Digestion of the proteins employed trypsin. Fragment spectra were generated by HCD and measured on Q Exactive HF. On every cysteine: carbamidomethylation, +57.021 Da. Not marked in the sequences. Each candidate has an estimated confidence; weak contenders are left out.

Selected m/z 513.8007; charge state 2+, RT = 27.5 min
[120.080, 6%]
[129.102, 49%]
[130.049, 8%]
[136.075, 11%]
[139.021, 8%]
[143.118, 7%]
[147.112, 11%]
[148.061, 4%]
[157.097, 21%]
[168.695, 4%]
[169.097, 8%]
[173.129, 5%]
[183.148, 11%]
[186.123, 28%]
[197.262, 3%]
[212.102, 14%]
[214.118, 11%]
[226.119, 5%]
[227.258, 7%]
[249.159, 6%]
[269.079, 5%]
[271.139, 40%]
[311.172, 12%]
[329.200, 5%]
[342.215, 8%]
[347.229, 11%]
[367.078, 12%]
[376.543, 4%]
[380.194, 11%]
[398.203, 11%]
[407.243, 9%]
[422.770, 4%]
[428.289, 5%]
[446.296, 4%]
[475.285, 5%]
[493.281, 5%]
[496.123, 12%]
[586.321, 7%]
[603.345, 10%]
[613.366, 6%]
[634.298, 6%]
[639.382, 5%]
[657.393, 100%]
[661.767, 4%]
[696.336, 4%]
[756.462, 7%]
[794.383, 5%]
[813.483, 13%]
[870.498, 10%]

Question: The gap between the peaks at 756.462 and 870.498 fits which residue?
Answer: A residue mass of 114.043, that of asparagine (N), matches the observed gap of 114.036.

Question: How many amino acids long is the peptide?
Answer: The peptide has 10 residues.

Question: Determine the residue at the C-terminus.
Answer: That is lysine (K).

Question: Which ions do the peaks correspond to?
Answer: y1 +K at 147.112, y3 +SI at 347.229, y4 +V at 446.296, y6 +PN at 657.393, y6^2+ at 329.200, y7 +V at 756.462, y8 +N at 870.498, b2 +GV at 157.097, b3 +N at 271.139, y4-H2O at 428.289, y6-H2O at 639.382, a2 at 129.102, VN-CO internal at 186.123, PN internal at 212.102, VN internal at 214.118, NVP internal at 311.172, PNVS internal at 398.203

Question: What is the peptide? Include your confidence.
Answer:
1. GVNVPNVSIK	0.99

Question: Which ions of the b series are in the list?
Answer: b2 and b3.

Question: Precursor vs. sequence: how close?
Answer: Error -0.1 ppm vs. calculated m/z 513.8007.

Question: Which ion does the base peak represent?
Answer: For m/z 657.393, the assignment is y6: the last 6 residues (PNVSIK), charge 1+.